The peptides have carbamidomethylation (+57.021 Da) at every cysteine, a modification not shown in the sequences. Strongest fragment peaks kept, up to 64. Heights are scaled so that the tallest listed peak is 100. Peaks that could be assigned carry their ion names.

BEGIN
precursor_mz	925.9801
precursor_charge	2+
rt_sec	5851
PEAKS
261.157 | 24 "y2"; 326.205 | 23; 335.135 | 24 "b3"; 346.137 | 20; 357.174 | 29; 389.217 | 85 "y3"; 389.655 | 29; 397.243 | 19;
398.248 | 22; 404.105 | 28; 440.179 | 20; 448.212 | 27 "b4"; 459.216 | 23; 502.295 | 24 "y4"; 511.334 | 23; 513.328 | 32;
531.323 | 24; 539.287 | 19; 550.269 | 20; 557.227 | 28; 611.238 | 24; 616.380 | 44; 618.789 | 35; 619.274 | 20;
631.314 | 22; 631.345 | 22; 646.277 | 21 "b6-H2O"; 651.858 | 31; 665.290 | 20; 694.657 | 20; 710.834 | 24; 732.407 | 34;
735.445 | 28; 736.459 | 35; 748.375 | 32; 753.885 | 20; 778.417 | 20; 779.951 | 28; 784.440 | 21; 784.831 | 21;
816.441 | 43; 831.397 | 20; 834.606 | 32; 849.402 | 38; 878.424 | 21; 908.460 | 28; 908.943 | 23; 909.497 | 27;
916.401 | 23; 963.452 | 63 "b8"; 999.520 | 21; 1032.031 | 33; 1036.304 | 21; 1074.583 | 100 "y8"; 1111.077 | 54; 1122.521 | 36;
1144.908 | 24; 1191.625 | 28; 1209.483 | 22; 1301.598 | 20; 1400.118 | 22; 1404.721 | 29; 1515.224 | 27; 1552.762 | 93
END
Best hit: GYNLESLWLCLLQNK, 99%
Mods: only the fixed ones
Precursor error: +3.2 ppm
Explained intensity: 19%
Bond coverage: 7 of 14
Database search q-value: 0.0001
Measured neutral mass: 1849.946 Da
Residues whose order the peaks leave open: G1-N3, E5-L7, L9-L11, N14-K15

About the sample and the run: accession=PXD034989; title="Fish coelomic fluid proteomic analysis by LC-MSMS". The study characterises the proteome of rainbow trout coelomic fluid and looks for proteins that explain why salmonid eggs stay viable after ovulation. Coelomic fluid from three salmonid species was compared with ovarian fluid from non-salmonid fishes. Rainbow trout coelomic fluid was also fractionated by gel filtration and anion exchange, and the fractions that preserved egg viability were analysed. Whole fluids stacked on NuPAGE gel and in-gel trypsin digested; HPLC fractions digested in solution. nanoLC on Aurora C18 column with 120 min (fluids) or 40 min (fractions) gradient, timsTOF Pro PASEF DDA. Proteolysis: trypsin. Instrument | timsTOF Pro.